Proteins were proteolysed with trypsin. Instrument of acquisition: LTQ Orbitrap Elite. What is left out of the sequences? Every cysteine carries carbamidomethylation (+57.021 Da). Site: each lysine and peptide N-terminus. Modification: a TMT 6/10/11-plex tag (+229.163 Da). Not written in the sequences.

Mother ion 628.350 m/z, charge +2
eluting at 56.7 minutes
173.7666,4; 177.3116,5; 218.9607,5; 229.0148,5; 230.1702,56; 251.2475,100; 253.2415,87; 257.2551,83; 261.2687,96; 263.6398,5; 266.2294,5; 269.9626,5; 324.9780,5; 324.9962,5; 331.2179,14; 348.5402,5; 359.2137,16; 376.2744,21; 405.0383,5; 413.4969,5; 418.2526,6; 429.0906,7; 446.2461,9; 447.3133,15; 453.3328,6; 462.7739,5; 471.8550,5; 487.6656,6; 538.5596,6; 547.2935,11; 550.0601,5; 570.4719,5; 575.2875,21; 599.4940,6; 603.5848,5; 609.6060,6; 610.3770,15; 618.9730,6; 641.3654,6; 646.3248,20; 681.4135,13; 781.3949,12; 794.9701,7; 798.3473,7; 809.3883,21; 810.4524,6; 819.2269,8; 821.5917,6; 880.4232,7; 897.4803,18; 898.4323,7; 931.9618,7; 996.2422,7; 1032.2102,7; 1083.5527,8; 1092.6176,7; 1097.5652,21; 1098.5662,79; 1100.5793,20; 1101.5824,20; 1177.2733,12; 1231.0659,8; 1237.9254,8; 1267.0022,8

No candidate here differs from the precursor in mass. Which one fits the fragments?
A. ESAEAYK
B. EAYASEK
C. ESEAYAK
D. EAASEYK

Answer: C (ESEAYAK).

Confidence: 0.99
Peaks accounted for:
230.1702,whole tag
331.2179,a1+
359.2137,b1+
376.2744,y1+
418.2526,a2+
446.2461,b2+
447.3133,y2+
547.2935,a3+
575.2875,b3+
610.3770,y3+
646.3248,b4+
681.4135,y4+
781.3949,a5+
809.3883,b5+
810.4524,y5+
880.4232,b6+
897.4803,y6+